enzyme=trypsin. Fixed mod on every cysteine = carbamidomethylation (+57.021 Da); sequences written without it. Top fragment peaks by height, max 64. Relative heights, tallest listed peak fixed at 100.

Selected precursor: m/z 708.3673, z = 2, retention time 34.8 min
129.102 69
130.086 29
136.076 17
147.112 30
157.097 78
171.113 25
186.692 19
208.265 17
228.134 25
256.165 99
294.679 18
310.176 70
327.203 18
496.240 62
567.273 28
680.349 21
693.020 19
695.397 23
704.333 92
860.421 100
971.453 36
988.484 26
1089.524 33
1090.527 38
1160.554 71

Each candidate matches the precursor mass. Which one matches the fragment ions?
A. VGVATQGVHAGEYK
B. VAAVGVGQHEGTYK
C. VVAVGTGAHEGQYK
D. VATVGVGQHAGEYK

Candidate A, VGVATQGVHAGEYK. Match counts for b and y ions: 12 for A, 3 for B, 2 for C and 7 for D.

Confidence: 99%
Peaks accounted for: 147.11 -> y(1)+, 310.18 -> y(2)+, 496.24 -> y(4)+, 567.27 -> y(5)+, 704.33 -> y(6)+, 860.42 -> y(8)+, 988.48 -> y(9)+, 1089.52 -> y(10)+, 1160.55 -> y(11)+, 157.10 -> b(2)+, 256.17 -> b(3)+, 327.20 -> b(4)+, 130.09 -> y(1)-NH3+, 971.45 -> y(9)-NH3+, 129.10 -> a(2)+, 171.11 -> internal VA, 228.13 -> internal GVA, 136.08 -> Imm-Y, 1090.53 -> y(10)+ iso1